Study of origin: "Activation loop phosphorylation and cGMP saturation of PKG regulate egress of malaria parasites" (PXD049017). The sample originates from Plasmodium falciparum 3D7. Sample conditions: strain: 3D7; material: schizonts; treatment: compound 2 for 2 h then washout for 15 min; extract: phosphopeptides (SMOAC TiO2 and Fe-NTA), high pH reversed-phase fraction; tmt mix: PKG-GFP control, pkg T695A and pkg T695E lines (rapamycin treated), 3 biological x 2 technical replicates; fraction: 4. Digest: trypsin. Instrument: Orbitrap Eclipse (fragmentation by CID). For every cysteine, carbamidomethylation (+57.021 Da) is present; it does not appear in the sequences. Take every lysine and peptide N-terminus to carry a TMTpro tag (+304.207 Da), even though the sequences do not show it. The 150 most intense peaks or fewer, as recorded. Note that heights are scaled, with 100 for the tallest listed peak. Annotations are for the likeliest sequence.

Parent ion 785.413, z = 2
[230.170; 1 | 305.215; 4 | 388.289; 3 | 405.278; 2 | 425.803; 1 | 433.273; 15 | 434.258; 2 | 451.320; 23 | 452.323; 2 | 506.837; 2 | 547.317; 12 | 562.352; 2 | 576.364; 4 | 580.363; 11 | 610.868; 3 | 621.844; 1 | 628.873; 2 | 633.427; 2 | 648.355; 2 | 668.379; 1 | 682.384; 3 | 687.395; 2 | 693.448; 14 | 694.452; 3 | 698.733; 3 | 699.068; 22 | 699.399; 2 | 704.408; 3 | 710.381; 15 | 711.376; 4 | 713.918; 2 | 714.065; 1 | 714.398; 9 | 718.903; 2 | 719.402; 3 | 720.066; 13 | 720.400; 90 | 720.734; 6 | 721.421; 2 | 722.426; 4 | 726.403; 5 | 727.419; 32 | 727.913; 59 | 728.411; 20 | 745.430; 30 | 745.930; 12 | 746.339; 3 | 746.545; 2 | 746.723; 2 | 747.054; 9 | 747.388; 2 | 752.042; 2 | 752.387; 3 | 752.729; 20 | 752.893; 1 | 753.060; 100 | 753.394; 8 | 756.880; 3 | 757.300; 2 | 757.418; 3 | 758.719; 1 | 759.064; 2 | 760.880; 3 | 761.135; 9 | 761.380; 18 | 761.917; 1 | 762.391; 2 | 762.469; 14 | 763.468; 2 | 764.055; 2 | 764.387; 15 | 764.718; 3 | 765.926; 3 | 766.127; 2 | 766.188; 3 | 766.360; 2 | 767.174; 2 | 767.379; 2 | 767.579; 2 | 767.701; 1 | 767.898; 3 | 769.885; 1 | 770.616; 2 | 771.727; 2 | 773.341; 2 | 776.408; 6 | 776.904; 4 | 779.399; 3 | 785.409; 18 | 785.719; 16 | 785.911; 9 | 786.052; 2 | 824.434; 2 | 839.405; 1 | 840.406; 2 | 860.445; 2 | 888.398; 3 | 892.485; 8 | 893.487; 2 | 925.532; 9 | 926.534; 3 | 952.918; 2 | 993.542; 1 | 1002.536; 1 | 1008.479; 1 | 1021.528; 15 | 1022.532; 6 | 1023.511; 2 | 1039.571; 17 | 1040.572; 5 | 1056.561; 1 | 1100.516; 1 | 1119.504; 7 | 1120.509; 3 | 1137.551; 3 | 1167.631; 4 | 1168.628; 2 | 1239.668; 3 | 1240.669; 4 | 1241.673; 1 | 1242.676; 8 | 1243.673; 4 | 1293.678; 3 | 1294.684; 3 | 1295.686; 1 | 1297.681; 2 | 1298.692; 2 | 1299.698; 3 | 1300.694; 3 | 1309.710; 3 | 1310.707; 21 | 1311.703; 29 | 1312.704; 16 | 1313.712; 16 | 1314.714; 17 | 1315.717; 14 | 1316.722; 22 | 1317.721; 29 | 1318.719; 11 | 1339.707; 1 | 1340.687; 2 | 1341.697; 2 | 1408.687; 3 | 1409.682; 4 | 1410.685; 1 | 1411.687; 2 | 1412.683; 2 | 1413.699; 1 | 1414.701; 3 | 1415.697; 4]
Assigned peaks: y1 451.320; y2 580.363; y3 693.448; y4 860.445; y5 1023.511; y6 1137.551; b1 433.273; b2 547.317; b3 710.381; b6 1119.504; y2-H2O 562.352; y4-H3PO4 762.469; y5-H3PO4 925.532; y6-H3PO4 1039.571; b4-H3PO4 779.399; b5-H3PO4 892.485; b6-H3PO4 1021.528; a1 405.278; a3 682.384; prec-H2O^2+ 776.408; prec^2+ 785.409; whole tag 305.215; y1 13C 452.323; y3 13C 694.452; y4-H3PO4 13C 763.468; prec-H2O^2+ 13C 776.904; prec^2+ 13C 785.911; b5-H3PO4 13C 893.487; y5-H3PO4 13C 926.534; b6-H3PO4 13C 1022.532; y6-H3PO4 13C 1040.572; b6 13C 1120.509
Possible sequences:
1) QNYS(ph)LEK (confidence 0.99)
Modifications: phosphorylation on S4; Chemical formula: C54[13C]14H111N12[15N]4O23P; Monoisotopic mass: 1568.8097 Da; Backbone bonds with an ion: 6 of 6; Observed mass: 1568.811 Da